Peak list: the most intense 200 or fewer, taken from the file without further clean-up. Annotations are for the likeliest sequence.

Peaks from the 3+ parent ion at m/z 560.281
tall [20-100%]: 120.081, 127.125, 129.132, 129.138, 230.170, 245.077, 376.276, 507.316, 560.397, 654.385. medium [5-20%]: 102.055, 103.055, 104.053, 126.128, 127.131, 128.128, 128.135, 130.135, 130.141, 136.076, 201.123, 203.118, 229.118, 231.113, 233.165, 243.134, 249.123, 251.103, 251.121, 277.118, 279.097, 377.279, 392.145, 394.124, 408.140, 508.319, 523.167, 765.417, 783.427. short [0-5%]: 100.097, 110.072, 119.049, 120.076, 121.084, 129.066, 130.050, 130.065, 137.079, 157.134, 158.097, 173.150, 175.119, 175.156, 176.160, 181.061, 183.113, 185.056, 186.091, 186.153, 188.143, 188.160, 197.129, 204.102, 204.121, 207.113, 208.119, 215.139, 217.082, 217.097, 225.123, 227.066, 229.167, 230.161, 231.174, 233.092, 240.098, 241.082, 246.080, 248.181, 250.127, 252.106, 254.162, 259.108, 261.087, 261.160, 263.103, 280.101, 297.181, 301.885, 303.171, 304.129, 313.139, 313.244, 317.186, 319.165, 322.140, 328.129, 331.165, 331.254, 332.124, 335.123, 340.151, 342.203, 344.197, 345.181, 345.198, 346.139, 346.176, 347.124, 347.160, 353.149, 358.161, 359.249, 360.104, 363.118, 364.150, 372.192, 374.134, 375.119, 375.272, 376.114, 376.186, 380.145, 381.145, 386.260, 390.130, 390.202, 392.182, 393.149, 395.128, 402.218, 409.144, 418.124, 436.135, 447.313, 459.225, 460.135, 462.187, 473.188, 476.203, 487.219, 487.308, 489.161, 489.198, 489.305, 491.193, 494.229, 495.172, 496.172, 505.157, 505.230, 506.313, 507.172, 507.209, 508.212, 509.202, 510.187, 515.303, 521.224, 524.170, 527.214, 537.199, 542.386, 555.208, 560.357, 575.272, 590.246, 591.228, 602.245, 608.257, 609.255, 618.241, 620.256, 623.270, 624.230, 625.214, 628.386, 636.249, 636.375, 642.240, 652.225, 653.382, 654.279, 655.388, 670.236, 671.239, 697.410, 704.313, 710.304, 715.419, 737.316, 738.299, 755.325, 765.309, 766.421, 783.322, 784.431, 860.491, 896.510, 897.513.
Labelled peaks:
immonium F	120.081
y1+	376.276
y2+	507.316
tag reporter	129.132
y3+	654.385
tag reporter	129.138
intact tag	230.170
tag reporter	127.125
int DE	245.077
immonium Y	136.076
int DY	279.097
tag reporter	128.128
tag reporter	130.135
tag reporter	126.128
int DEF	392.145
tag reporter	127.131
tag reporter	128.135
int DY-CO	251.103
immonium E	102.055
tag reporter	130.141
int DYD	394.124
y4+	783.427
immonium M	104.053
int DYDE	523.167
int YDE	408.140
int FL-CO	233.165
int EF-CO	249.123
b2+	229.118
int EF	277.118
y2+ 13C	508.319
y4-H2O+	765.417
y1+ 13C	377.279
int LE	243.134
a2+	201.123
y3+ 13C	655.388
immonium F 13C	121.084
int FL	261.160
b4+	507.209
int EFL	390.202
int DE-CO	217.082
int DEFL	505.230
int LE-CO	215.139
int EF-H2O	259.108
y4+ 13C	784.431
y1-NH3+	359.249
int DEF-H2O	374.134
int EFL-H2O	372.192
y5+	896.510
b5+	636.249
int YDEF	555.208
int DEF 13C	393.149
b6+	783.322
int DYD 13C	395.128
int DYDE 13C	524.170
y4-H2O+ 13C	766.421
b3+	392.182
int YDE-H2O	390.130
int DY-CO 13C	252.106
int DY 13C	280.101
b5-H2O+	618.241
int DE 13C	246.080
b4-H2O+	489.198
a6+	755.325
int YDE 13C	409.144
a5+	608.257
intact tag 13C	231.174
y2++	254.162
int LE-H2O	225.123
immonium Y 13C	137.079
b6-H2O+	765.309
y5+ 13C	897.513
b4+ 13C	508.212
int DE-H2O	227.066
y3-H2O+	636.375
int EF-CO 13C	250.127
y2-H2O+	489.305
Proposed peptide: IDYDEFLEFMK(tmt)
Probability correct: 99%
Other candidates: n/a
Modified residues: a TMT 6/10/11-plex tag on K11
Chemical formula: C76[13C]4H116N13[15N]O23S
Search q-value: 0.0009
Source protein: Troponin C, slow skeletal and cardiac muscles (Tnnc1, P19123)
Protein positions: 148-158
Species: Mus musculus
Neutral mass: 1677.821 Da
Stretches of unproven order: I1-D2

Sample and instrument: This one is from Mus musculus. The digestion used trypsin. Data were collected with HCD fragmentation on Q Exactive HF.